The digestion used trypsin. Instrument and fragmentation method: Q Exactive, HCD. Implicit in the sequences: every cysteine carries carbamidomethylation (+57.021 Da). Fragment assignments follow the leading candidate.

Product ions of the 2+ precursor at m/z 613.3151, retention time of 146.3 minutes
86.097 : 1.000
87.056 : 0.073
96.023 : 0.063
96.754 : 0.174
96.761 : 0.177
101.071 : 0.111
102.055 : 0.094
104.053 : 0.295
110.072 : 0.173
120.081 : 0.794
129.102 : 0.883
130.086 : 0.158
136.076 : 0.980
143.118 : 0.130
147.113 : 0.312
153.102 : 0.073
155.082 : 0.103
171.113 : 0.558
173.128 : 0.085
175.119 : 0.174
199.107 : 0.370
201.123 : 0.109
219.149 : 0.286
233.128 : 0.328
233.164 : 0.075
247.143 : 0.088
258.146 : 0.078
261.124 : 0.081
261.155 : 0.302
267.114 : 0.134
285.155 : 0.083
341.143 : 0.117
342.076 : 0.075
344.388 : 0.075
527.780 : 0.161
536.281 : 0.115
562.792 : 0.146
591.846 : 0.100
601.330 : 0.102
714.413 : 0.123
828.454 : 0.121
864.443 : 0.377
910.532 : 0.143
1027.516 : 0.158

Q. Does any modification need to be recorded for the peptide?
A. No, there is none to report.

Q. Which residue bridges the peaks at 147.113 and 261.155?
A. The separation is 114.042, consistent with asparagine (N) at residue mass 114.043.

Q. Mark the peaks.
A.
m/z 147.113: y1 +K
m/z 261.155: y2 +N
m/z 536.281: y4 +FQ
m/z 1027.516: y9
m/z 562.792: y10++ +P
m/z 199.107: b2 +TP
m/z 129.102: y1-H2O
m/z 130.086: y1-NH3
m/z 171.113: a2
m/z 173.128: internal-SI-CO
m/z 201.123: internal-SI
m/z 233.128: internal-PY-CO
m/z 261.124: internal-PY
m/z 86.097: immonium L/I
m/z 87.056: immonium N
m/z 101.071: immonium Q
m/z 120.081: immonium F
m/z 136.076: immonium Y

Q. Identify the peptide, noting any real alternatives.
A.
#1 TPYGASIFQNK, 0.99

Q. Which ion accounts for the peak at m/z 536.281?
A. The peak at m/z 536.281 belongs to y4, i.e. the last 4 residues (FQNK), charge 1+.

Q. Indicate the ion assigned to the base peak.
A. You are looking at immonium L/I at m/z 86.097, which corresponds to the immonium ion of leucine or isoleucine.

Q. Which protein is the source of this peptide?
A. Groucho/TLE N-terminal Q-rich domain-containing protein (TRIADDRAFT_49955, B3RR30, Trichoplax adhaerens), residues 623 to 633.